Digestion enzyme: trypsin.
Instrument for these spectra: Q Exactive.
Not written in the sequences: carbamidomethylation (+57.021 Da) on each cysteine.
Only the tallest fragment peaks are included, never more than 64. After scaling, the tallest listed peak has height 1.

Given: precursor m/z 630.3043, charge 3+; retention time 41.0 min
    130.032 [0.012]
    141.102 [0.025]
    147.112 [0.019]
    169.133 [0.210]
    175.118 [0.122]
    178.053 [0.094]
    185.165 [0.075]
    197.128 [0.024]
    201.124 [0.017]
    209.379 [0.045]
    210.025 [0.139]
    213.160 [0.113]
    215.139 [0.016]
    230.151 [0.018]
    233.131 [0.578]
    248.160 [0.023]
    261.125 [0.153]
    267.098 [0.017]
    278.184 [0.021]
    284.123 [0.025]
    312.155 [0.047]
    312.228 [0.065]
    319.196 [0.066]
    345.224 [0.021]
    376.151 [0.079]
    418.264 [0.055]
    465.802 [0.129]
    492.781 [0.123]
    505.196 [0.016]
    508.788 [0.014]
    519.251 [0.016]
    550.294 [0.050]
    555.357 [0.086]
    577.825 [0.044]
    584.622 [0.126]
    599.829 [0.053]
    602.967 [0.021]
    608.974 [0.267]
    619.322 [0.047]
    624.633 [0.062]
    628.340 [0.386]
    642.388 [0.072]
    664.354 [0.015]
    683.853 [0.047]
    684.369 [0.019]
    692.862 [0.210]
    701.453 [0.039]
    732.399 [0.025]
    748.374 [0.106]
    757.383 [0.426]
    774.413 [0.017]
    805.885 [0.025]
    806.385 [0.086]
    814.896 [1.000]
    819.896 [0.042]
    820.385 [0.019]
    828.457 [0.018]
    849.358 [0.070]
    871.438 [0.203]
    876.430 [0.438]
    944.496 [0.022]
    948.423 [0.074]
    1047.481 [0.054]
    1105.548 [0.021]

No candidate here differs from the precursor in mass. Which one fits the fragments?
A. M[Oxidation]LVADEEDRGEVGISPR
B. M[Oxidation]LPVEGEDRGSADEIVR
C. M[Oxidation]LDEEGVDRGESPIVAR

Answer C: M[Oxidation]LDEEGVDRGESPIVAR. Count the b and y ions that match: 4 for A, 4 for B and 17 for C.

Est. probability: 90%
Peaks accounted for:
814.896  y15 2+
233.131  a2
757.383  y14 2+
628.340  y12 2+
608.974  prec-CH4SO 3+
692.862  y13 2+
871.438  y16 2+
261.125  b2
492.781  y9 2+
175.118  y1
213.160  internal-IV
748.374  y14-H2O 2+
806.385  y15-NH3 2+
555.357  y5
376.151  b3
185.165  internal-IV-CO
642.388  y6
624.633  prec-NH3 3+
599.829  y11 2+
550.294  y10 2+
312.155  b3-CH4SO
683.853  y13-H2O 2+
805.885  y15-H2O 2+
197.128  b2-CH4SO
278.184  y5 2+
345.224  y3
828.457  y8
505.196  b4